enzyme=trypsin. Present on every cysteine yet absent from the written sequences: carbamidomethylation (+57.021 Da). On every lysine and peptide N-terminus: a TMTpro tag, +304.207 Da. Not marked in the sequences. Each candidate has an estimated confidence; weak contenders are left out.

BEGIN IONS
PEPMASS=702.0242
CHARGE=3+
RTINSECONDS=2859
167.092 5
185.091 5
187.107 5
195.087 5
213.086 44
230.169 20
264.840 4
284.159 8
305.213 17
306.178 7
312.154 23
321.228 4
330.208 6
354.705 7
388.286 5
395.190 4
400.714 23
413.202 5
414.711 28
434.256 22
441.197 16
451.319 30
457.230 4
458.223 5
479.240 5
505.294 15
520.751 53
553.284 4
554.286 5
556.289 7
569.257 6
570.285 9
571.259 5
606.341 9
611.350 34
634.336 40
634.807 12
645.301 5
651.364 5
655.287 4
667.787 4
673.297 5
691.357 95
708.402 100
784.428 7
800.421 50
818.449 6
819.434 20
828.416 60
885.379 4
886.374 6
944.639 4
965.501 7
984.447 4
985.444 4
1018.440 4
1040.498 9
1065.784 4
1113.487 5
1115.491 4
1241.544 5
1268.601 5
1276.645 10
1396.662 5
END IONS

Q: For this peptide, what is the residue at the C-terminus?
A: K, lysine.

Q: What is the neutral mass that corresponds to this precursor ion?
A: The value is 2103.051 Da, the product of (m/z − 1.00728) and 3.

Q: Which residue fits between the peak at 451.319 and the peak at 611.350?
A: Observed 160.031, residue mass 160.031, matched to cysteine (C) with carbamidomethylation.

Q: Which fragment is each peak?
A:
- y1 +K, 451.32
- y2 +C, 611.35
- y2++, 306.18
- y3 +P, 708.40
- y3++, 354.71
- y5 +EQ, 965.50
- y8 +PDV, 1276.65
- b1 +E, 434.26
- b2 +A, 505.29
- b3 +E, 634.34
- b4 +G, 691.36
- b5 +H, 828.42
- b5++, 414.71
- b7 +PD, 1040.50
- b7++, 520.75
- b8++ +V, 570.29
- b9 +E, 1268.60
- b9++, 634.81
- b10 +Q, 1396.66
- y4-H2O, 818.45
- y4-NH3, 819.43
- a3, 606.34
- a5, 800.42
- GH-CO internal, 167.09
- PD-CO internal, 185.09
- GH internal, 195.09
- PD internal, 213.09
- PDV internal, 312.15
- PDVE internal, 441.20
- PDVEQ internal, 569.26
- intact tag, 305.21

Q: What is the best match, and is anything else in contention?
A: EAEGHPDVEQPCK, high, 99%

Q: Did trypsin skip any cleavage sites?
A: Missed cleavages: none.

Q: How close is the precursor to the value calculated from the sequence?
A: Taking 702.0257 as the calculated m/z, the error equals -2.1 ppm.

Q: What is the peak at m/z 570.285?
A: m/z: 570.285 | Ion: b8++ | Description: the first 8 residues (EAEGHPDV), charge 2+